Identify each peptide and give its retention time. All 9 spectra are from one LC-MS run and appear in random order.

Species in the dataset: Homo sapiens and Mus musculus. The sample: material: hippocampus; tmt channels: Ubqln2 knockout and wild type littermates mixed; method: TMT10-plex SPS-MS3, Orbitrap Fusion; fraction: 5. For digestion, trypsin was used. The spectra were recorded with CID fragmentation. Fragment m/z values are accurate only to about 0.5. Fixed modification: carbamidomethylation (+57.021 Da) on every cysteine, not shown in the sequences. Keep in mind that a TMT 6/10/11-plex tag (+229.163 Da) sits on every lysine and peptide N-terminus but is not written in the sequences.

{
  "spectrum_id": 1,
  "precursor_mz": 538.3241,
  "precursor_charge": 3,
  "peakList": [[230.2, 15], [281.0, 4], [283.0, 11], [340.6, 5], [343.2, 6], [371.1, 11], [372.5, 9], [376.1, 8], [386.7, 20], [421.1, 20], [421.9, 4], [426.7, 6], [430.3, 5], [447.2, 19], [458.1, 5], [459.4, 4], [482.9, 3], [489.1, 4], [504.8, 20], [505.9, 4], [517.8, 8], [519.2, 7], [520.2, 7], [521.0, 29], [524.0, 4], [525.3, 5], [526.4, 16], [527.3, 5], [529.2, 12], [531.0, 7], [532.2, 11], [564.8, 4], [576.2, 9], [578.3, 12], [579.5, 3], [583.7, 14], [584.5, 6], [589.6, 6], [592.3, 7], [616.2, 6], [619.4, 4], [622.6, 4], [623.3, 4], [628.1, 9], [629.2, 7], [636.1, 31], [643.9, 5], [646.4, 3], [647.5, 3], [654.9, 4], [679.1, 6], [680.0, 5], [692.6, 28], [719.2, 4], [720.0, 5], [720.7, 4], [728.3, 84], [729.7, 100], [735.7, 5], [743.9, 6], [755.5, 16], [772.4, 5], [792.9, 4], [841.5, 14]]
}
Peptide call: LSWRPPAEAK - 99%
Fragment ions: 376.1 = y1+; 447.2 = y2+; 576.2 = y3+; 372.5 = y5++; 841.5 = y6+; 421.1 = y6++; 592.3 = y8++; 636.1 = y9++; 343.2 = b1+; 616.2 = b3+; 772.4 = b4+; 386.7 = b4++; 532.2 = p-H2O+++
Elution time: 93.3 minutes

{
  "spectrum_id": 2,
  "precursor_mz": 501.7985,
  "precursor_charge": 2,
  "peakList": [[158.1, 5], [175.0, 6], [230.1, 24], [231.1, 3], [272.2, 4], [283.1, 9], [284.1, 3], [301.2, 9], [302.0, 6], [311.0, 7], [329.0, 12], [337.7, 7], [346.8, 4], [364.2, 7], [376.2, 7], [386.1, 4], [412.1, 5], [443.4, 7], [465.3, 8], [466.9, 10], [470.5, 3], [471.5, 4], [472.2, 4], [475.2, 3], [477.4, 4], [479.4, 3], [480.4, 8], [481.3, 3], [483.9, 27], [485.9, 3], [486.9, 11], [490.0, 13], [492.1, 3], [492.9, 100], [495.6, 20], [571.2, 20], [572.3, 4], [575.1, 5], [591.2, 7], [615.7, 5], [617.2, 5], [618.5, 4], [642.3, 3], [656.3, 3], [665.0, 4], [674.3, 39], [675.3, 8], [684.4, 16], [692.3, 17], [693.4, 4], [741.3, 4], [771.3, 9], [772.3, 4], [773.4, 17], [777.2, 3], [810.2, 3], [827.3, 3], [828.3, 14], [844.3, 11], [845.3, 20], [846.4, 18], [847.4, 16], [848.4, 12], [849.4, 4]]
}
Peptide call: VGGGALSGR - 99%
Fragment ions: 175.0 = y1+; 617.2 = y7+; 674.3 = y8+; 386.1 = b2+; 571.2 = b5+; 684.4 = b6+; 771.3 = b7+; 828.3 = b8+; 158.1 = y1-NH3+; 301.2 = a1+; 472.2 = a4+; 492.9 = p-H2O++; 572.3 = b5+ iso1; 675.3 = y8+ iso1; 772.3 = b7+ iso1
Elution time: 24.3 minutes

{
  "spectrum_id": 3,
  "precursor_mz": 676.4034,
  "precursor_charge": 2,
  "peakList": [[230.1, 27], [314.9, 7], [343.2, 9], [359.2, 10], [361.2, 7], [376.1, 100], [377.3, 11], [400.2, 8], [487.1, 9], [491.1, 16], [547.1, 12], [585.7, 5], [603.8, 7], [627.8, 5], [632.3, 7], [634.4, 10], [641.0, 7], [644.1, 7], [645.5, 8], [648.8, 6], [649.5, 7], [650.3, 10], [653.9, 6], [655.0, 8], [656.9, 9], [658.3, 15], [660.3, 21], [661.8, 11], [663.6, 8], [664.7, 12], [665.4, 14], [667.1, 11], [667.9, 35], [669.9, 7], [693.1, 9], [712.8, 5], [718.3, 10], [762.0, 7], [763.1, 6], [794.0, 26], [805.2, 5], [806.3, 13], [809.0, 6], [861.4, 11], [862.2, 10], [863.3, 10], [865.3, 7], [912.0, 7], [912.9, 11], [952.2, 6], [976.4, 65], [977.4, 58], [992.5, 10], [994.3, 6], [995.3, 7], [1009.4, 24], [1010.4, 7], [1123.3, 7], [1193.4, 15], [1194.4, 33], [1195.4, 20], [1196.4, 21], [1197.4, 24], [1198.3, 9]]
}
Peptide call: LGSFNLDK - 98%
Fragment ions: 376.1 = y1+; 491.1 = y2+; 718.3 = y4+; 865.3 = y5+; 1009.4 = y7+; 343.2 = b1+; 400.2 = b2+; 487.1 = b3+; 634.4 = b4+; 861.4 = b6+; 976.4 = b7+; 667.1 = p-H2O++; 377.3 = y1+ iso1; 1010.4 = y7+ iso1
Elution time: 116.8 minutes

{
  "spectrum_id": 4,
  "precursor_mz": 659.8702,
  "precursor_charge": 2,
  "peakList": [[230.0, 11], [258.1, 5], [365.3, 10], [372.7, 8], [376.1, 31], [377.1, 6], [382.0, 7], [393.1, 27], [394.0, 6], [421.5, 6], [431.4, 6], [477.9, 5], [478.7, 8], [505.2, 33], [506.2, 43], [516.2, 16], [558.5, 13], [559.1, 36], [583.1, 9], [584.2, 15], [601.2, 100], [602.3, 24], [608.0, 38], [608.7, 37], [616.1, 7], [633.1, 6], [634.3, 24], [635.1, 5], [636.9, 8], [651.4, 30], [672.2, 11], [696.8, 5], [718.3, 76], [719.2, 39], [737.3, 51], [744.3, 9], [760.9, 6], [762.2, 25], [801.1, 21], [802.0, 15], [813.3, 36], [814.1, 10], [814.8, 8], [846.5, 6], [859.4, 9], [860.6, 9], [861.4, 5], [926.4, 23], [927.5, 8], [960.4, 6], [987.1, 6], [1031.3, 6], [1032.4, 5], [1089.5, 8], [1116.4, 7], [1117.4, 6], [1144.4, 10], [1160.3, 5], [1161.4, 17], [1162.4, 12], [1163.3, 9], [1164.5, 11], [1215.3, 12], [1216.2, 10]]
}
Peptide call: YLPDQNALR - 99%
Fragment ions: 601.2 = y5+; 813.3 = y7+; 926.4 = y8+; 393.1 = b1+; 506.2 = b2+; 718.3 = b4+; 846.5 = b5+; 960.4 = b6+; 1031.3 = b7+; 1144.4 = b8+; 584.2 = y5-NH3+; 365.3 = a1+; 1116.4 = a8+; 394.0 = b1+ iso1; 602.3 = y5+ iso1; 719.2 = b4+ iso1; 814.1 = y7+ iso1; 927.5 = y8+ iso1
Elution time: 72.3 minutes

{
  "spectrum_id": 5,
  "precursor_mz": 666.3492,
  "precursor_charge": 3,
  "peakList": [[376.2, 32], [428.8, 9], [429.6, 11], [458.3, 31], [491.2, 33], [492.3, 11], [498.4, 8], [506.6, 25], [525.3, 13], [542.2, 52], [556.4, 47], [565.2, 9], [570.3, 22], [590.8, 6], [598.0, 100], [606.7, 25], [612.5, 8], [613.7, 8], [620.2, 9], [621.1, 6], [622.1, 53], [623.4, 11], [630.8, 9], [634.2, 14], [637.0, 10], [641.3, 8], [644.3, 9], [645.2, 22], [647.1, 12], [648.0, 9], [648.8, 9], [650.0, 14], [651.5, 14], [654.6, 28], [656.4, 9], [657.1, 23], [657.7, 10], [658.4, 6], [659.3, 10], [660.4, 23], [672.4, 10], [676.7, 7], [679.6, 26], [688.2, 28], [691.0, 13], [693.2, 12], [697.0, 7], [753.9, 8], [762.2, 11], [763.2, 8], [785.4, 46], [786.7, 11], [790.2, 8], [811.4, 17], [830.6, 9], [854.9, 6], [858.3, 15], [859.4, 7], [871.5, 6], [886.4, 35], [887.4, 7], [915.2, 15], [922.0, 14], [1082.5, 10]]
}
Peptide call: TGHFWGPVTYMDK - 99%
Fragment ions: 376.2 = y1+; 491.2 = y2+; 622.1 = y3+; 785.4 = y4+; 886.4 = y5+; 1082.5 = y7+; 542.2 = y7++; 570.3 = y8++; 525.3 = b3+; 672.4 = b4+; 858.3 = b5+; 915.2 = b6+; 458.3 = b6++; 506.6 = b7++; 606.7 = b9++; 688.2 = b10++; 753.9 = b11++; 811.4 = b12++; 598.0 = b9-H2O++; 556.4 = b8++ or y12+++; 660.4 = p-H2O+++; 492.3 = y2+ iso1; 859.4 = b5+ iso1; 887.4 = y5+ iso1
Elution time: 122.8 minutes

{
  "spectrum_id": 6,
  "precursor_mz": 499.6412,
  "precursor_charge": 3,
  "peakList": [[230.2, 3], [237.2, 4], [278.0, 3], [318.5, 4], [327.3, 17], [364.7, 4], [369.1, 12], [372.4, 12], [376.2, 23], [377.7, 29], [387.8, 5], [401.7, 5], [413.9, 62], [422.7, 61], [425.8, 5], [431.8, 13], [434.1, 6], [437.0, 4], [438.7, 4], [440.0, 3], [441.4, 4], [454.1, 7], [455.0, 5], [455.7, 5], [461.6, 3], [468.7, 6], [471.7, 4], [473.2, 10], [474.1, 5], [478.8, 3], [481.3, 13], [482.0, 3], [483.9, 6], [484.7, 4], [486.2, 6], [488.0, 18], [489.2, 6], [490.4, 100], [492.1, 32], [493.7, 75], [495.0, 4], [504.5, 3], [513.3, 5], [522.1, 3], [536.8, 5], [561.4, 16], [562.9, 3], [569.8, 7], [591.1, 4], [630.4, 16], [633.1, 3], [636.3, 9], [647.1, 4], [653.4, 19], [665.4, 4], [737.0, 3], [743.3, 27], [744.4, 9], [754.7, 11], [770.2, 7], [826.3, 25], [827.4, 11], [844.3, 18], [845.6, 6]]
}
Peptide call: VTTVITYNK - 99%
Fragment ions: 376.2 = y1+; 490.4 = y2+; 653.4 = y3+; 327.3 = y3++; 377.7 = y4++; 483.9 = y6++; 630.4 = b4+; 743.3 = b5+; 372.4 = b5++; 844.3 = b6+; 422.7 = b6++; 561.4 = b8++; 473.2 = y2-NH3+; 636.3 = y3-NH3+; 513.3 = b3-H2O+; 413.9 = b6-H2O++; 493.7 = p-H2O+++; 744.4 = b5+ iso1
Elution time: 96.3 minutes

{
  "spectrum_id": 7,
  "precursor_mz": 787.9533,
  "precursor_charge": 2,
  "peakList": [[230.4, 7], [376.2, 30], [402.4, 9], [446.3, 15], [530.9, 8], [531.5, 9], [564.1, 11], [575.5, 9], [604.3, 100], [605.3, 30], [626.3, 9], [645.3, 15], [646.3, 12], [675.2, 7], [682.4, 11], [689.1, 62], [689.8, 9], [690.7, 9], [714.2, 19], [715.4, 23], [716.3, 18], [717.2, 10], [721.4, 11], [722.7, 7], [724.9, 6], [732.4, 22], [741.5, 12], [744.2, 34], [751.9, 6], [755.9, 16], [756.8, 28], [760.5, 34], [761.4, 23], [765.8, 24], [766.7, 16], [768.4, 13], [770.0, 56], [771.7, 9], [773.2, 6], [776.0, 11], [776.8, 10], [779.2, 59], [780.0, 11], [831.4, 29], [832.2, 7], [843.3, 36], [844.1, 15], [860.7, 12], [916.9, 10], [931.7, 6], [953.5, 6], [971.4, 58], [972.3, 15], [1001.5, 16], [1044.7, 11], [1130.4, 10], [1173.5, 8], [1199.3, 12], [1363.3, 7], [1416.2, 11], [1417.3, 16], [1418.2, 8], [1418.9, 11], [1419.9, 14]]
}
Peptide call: ATENVVQPMK - 99%
Fragment ions: 376.2 = y1+; 604.3 = y3+; 732.4 = y4+; 831.4 = y5+; 1173.5 = y8+; 645.3 = b4+; 744.2 = b5+; 843.3 = b6+; 971.4 = b7+; 715.4 = y4-NH3+; 953.5 = b7-H2O+; 779.2 = p-H2O++; 605.3 = y3+ iso1; 832.2 = y5+ iso1; 844.1 = b6+ iso1; 972.3 = b7+ iso1
Elution time: 69.0 minutes

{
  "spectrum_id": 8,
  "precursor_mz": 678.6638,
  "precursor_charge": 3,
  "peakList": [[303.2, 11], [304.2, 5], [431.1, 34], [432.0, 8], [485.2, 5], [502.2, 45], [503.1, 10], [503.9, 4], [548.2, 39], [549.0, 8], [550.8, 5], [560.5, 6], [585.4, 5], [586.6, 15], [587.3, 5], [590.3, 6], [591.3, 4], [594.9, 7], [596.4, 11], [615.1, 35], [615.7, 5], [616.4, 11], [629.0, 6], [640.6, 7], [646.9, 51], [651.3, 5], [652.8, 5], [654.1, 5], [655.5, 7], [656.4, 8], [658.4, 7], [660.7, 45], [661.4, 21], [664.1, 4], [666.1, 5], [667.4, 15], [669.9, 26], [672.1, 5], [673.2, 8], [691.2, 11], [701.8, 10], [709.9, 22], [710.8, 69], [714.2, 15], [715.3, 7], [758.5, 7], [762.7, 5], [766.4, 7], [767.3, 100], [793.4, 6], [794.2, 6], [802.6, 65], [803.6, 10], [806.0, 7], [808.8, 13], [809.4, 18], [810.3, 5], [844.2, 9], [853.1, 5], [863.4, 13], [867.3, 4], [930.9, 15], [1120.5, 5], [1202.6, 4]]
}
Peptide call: DSSATDGPCAEVLAQQR - 99%
Fragment ions: 303.2 = y2+; 431.1 = y3+; 502.2 = y4+; 615.1 = y5+; 714.2 = y6+; 586.6 = y10++; 590.3 = b4+; 691.2 = b5+; 863.4 = b7+; 1120.5 = b9+; 596.4 = b10++; 660.7 = b11++; 710.8 = b12++; 767.3 = b13++; 802.6 = b14++; 930.9 = b16++; 485.2 = y4-NH3+; 587.3 = b10-H2O++; 503.1 = y4+ iso1; 715.3 = y6+ iso1
Elution time: 61.8 minutes

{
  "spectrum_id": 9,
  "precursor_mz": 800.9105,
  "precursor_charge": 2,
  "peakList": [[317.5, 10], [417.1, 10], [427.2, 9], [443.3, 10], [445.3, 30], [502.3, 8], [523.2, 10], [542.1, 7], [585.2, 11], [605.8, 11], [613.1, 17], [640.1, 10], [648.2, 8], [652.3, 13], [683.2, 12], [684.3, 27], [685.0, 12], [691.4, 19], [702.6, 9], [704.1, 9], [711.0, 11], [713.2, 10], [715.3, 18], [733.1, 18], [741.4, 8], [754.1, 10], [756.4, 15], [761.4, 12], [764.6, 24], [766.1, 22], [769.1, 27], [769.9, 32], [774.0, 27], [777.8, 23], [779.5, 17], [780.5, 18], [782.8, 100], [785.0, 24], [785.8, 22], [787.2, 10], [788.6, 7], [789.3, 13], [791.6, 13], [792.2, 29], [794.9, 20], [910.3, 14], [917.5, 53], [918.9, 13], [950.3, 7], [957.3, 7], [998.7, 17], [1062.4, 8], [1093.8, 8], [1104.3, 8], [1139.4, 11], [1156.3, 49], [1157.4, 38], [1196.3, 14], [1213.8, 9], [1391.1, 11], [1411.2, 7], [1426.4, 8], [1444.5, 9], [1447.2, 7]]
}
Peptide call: SQPAAPEASQTER - 99%
Fragment ions: 691.4 = y6+; 917.5 = y8+; 1156.3 = y11+; 445.3 = b2+; 542.1 = b3+; 613.1 = b4+; 684.3 = b5+; 910.3 = b7+; 1426.4 = b12+; 1139.4 = y11-NH3+; 427.2 = b2-H2O+; 417.1 = a2+; 585.2 = a4+; 1157.4 = y11+ iso1
Elution time: 16.3 minutes